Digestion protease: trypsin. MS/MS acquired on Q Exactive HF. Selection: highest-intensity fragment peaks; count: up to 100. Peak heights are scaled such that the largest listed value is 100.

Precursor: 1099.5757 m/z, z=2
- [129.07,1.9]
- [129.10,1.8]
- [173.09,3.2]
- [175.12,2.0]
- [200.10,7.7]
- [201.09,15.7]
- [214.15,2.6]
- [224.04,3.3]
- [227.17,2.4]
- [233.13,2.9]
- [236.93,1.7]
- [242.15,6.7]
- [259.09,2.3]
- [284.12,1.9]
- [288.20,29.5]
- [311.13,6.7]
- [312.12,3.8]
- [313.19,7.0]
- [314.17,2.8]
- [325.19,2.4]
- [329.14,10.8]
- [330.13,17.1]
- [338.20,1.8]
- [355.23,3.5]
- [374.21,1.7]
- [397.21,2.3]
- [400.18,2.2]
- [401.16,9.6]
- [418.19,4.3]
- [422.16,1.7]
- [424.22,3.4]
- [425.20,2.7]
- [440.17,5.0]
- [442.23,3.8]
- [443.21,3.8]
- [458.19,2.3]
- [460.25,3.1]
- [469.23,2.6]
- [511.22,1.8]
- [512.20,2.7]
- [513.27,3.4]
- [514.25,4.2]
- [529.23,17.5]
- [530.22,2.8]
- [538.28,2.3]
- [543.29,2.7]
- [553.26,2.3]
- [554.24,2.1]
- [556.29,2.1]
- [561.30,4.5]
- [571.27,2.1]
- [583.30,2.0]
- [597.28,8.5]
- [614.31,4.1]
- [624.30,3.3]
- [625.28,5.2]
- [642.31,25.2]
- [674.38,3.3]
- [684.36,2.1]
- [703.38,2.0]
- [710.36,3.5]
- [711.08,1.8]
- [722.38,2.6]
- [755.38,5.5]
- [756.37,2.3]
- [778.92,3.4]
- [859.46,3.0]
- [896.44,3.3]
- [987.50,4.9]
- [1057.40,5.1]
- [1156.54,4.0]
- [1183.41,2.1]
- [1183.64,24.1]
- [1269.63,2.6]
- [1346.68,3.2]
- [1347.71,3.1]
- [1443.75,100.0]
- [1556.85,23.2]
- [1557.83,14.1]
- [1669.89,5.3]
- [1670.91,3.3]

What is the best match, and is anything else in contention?
1) AEEAQILPYPVQNALTGDIR, probability 99%

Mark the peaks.
173.09 (a(2)), 175.12 (y(1)), 200.10 (internal AQ), 201.09 (b(2)), 214.15 (internal QI-CO), 227.17 (internal IL), 242.15 (internal QI), 259.09 (internal EE), 288.20 (y(2)), 311.13 (internal EAQ-H2O), 312.12 (b(3)-H2O), 313.19 (internal AQI), 325.19 (internal PVQ), 329.14 (internal EAQ), 330.13 (b(3)), 355.23 (internal QIL), 401.16 (b(4)), 442.23 (internal EAQI), 458.19 (internal EEAQ), 460.25 (y(4)), 511.22 (b(5)-H2O), 512.20 (b(5)-NH3), 529.23 (b(5)), 543.29 (y(5)-H2O), 561.30 (y(5)), 614.31 (a(6)), 624.30 (b(6)-H2O), 625.28 (b(6)-NH3), 642.31 (b(6)), 674.38 (y(6)), 722.38 (y(13) 2+), 778.92 (y(14) 2+), 859.46 (y(8)), 1183.64 (y(11)), 1346.68 (y(12)), 1443.75 (y(13)), 1556.85 (y(14))